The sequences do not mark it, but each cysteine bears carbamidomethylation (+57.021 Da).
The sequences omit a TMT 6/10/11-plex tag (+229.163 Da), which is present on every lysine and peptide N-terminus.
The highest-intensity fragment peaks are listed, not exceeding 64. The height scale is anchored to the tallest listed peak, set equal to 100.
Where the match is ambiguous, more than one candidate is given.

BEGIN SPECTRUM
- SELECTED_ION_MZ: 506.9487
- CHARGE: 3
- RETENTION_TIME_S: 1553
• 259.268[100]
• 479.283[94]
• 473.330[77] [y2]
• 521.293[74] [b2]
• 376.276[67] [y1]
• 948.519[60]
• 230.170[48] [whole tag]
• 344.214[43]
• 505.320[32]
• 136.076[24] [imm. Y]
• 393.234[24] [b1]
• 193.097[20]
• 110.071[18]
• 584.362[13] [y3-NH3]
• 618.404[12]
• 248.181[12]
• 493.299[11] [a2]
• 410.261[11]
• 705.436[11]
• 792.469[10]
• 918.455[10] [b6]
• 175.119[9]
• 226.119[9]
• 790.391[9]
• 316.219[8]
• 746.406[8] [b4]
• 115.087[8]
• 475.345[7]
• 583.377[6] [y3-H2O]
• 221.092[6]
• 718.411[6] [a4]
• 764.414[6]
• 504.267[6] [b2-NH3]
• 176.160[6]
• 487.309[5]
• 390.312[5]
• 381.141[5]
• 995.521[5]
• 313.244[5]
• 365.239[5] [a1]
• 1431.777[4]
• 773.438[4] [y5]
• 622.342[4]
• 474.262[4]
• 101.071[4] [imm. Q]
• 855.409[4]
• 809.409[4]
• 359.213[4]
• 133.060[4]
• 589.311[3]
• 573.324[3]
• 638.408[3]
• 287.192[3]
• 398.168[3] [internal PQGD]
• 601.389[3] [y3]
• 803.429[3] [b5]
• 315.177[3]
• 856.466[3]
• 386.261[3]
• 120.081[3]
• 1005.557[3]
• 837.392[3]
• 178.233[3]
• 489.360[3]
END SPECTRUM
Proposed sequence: YQPQGDQPK
Confidence in the match: confident
Theoretical neutral mass: 1517.8244 Da | Explained intensity: 41% | Cleavages seen: 7 of 8 | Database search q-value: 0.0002 | Protein: UvrABC system protein B (uvrB, P37954) | Residues: 11-19 | Observed mass: 1517.824 Da | Order taken from the database: P3-Q4

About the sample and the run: Biological source: Bacillus subtilis PY79. Sample conditions: strain: PY79; material: mature spores; extract: high pH reversed-phase peptide fraction; fraction: 2. The digest was prepared with trypsin. Data acquired on Orbitrap Fusion.